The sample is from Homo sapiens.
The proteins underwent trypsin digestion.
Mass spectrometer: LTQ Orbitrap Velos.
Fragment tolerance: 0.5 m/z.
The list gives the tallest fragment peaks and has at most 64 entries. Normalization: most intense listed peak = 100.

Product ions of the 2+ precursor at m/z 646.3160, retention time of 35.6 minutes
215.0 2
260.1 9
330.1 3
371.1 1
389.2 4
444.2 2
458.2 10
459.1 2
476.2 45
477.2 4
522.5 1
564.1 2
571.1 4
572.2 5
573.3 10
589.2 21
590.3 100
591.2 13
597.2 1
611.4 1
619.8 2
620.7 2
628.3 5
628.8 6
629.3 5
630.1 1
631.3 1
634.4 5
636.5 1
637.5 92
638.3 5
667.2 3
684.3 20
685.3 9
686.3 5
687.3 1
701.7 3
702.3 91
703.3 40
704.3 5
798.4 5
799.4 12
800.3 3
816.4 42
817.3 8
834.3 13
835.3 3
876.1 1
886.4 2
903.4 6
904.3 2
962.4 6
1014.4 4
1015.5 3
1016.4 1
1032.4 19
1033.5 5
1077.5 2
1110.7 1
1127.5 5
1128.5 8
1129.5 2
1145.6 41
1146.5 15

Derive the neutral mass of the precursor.
1290.617 Da. Working: subtract the proton mass 1.00728 from the m/z, then multiply by 2.

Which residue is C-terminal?
Glutamine (Q)

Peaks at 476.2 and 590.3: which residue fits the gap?
Gap of 114.1 observed, consistent with residue mass 114.0 for asparagine (N).

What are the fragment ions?
260.1 y2+ +LQ; 389.2 y3+ +E; 476.2 y4+ +S; 590.3 y5+ +N; 834.3 y7+ +ML; 962.4 y8+ +Q; 330.1 b3+ +TID; 458.2 b4+ +Q; 589.2 b5+ +M; 702.3 b6+ +L; 816.4 b7+ +N; 903.4 b8+ +S; 1032.4 b9+ +E; 1145.6 b10+ +L; 573.3 y5-NH3+; 571.1 b5-H2O+; 684.3 b6-H2O+; 798.4 b7-H2O+; 799.4 b7-NH3+; 886.4 b8-NH3+; 1014.4 b9-H2O+; 1127.5 b10-H2O+; 1128.5 b10-NH3+; 637.5 prec-H2O++; 459.1 b4+ isotope; 477.2 y4+ isotope; 591.2 y5+ isotope; 800.3 b7-NH3+ isotope; 835.3 y7+ isotope; 904.3 b8+ isotope; 1033.5 b9+ isotope; 1129.5 b10-NH3+ isotope; 1146.5 b10+ isotope

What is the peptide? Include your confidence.
TIDQMLNSELQ
Estimated confidence: 0.99

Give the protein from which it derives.
Apolipoprotein B-100 (APOB, P04114), residues 2675 to 2685.

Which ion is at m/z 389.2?
The ion y3+ accounts for m/z 389.2: the last 3 residues (ELQ), charge 1+.

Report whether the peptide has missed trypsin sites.
No.

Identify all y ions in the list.
y2, y3, y4, y5, y7 and y8.